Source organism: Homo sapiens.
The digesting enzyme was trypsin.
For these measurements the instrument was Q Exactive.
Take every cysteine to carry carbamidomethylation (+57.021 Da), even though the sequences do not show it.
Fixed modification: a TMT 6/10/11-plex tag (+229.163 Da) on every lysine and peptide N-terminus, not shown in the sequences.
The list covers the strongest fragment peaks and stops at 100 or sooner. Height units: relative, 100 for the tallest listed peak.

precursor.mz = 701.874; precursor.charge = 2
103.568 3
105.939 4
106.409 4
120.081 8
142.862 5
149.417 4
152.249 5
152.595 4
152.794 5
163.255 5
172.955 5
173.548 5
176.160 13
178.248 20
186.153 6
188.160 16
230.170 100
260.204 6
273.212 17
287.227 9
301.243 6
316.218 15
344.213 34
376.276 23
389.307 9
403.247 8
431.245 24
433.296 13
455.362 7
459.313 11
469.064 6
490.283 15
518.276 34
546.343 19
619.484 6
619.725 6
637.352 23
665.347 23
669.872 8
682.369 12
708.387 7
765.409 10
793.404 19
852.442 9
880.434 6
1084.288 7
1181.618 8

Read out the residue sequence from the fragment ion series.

The precursor has m/z 701.874 and charge 2+, which gives a neutral mass of 1401.733 Da.

Here is the b series, read from the N-terminus and starting from a proton (1.007):
b1 344.213: +343.206 = N with the terminal +229.16
b2 431.245: +87.032 = S
b3 518.276: +87.031 = S
b4 665.347: +147.071 = F
b5 793.404: +128.057 = Q
b6 880.434: +87.030 = S
Delta mass, final b ion to full peptide (MH+ minus water): 504.30 = a gap (could be K(+229.16) + M(+15.99), in either order)

So far the sequence reads NSSFQS[504.30], with masses in place of the unread parts.

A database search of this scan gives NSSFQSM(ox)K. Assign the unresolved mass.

- M(ox)K(tmt): calculated 504.293, observed 504.30
Peptide mass: 1401.733 Da (calculated).

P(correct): 99%
Explained peaks:
| m/z | ion |
|---|---|
| 376.28 | y1 |
| 344.21 | b1 |
| 431.25 | b2 |
| 518.28 | b3 |
| 665.35 | b4 |
| 793.40 | b5 |
| 880.43 | b6 |
| 459.31 | y2-CH4SO |
| 546.34 | y3-CH4SO |
| 316.22 | a1 |
| 403.25 | a2 |
| 490.28 | a3 |
| 637.35 | a4 |
| 765.41 | a5 |
| 852.44 | a6 |
| 669.87 | precursor-CH4SO++ |
| 120.08 | imm F |
| 230.17 | whole tag |